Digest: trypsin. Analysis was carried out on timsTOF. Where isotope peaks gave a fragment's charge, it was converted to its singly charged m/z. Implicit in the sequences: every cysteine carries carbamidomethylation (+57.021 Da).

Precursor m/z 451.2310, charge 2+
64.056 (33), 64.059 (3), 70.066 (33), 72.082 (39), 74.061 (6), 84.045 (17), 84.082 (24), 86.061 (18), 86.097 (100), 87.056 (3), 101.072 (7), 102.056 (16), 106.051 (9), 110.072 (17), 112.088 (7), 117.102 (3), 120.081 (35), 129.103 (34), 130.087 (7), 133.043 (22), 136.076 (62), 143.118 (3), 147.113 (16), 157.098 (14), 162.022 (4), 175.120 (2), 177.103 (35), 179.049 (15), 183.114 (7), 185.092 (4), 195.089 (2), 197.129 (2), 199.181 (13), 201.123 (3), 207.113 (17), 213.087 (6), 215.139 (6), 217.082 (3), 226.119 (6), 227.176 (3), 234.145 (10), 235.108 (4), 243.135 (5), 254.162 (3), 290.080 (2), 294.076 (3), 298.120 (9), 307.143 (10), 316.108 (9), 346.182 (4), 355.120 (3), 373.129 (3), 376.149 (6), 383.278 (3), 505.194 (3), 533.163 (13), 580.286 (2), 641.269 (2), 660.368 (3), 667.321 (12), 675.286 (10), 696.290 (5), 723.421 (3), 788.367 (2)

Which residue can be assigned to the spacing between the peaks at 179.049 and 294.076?
Spacing 115.027 -> aspartate (D), residue mass 115.027.

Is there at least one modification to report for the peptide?
Negative.

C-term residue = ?
Residue: cysteine (C).

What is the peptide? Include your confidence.
LLRPQDC (almost certain, 98%)

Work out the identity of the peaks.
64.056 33 none
64.059 3 none
70.066 33 imm(P)
72.082 39 none
74.061 6 none
84.045 17 imm(Q-NH3)
84.082 24 none
86.061 18 none
86.097 100 imm(L/I)
87.056 3 none
101.072 7 imm(Q)
102.056 16 none
106.051 9 none
110.072 17 none
112.088 7 imm(R-NH3)
117.102 3 none
120.081 35 none
129.103 34 none
130.087 7 none
133.043 22 imm(C(cam))
136.076 62 none
143.118 3 none
147.113 16 none
157.098 14 none
162.022 4 none
175.120 2 none
177.103 35 none
179.049 15 y1
183.114 7 none
185.092 4 none
195.089 2 none
197.129 2 none
199.181 13 a2
201.123 3 none
207.113 17 none
213.087 6 none
215.139 6 none
217.082 3 none
226.119 6 none
227.176 3 b2
234.145 10 none
235.108 4 none
243.135 5 none
254.162 3 none
290.080 2 none
294.076 3 y2
298.120 9 none
307.143 10 none
316.108 9 none
346.182 4 none
355.120 3 none
373.129 3 none
376.149 6 none
383.278 3 b3
505.194 3 none
533.163 13 none
580.286 2 none
641.269 2 none
660.368 3 none
667.321 12 none
675.286 10 y5
696.290 5 none
723.421 3 b6
788.367 2 y6